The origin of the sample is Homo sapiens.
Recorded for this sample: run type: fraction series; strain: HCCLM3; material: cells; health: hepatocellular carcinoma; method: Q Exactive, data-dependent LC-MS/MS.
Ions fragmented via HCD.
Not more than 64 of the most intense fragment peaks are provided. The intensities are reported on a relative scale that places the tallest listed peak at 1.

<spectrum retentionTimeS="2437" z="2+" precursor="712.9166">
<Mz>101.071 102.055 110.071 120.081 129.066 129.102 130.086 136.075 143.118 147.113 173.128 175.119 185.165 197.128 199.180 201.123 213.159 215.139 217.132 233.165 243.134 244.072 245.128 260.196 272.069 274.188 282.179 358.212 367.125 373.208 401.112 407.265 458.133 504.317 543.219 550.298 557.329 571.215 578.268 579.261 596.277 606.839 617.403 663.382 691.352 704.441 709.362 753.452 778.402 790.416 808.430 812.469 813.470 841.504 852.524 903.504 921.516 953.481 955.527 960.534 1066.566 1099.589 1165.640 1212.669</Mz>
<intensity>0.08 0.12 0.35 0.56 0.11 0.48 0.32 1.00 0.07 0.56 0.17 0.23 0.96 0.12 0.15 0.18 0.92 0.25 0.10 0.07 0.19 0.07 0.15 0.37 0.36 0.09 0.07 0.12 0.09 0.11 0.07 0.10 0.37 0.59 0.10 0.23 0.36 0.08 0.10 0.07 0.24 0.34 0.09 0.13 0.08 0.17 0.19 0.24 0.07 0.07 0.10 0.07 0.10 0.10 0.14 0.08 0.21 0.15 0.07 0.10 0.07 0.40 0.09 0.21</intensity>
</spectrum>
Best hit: VLIGSNHSLPFLK
Est. probability: 0.99
Modifications: none
Error: -0.1 ppm
Share of listed intensity explained: 57%
Bonds covered: 9 of 12
Measured neutral mass: 1423.819 Da
Marked peaks: 110.071 (immonium H), 120.081 (immonium F), 129.102 (y1-H2O+), 130.086 (y1-NH3+), 147.113 (y1+), 173.128 (internal SL-CO), 185.165 (a2+), 201.123 (internal SL), 213.159 (b2+), 217.132 (internal PF-CO), 245.128 (internal PF), 260.196 (y2+), 358.212 (internal LPF), 407.265 (y3+), 504.317 (y4+), 550.298 (y10++), 606.839 (y11++), 617.403 (y5+), 663.382 (y12++), 790.416 (b8-H2O+), 808.430 (b8+), 903.504 (b9-H2O+), 921.516 (b9+), 955.527 (y8+), 1099.589 (y10+), 1165.640 (b11+), 1212.669 (y11+)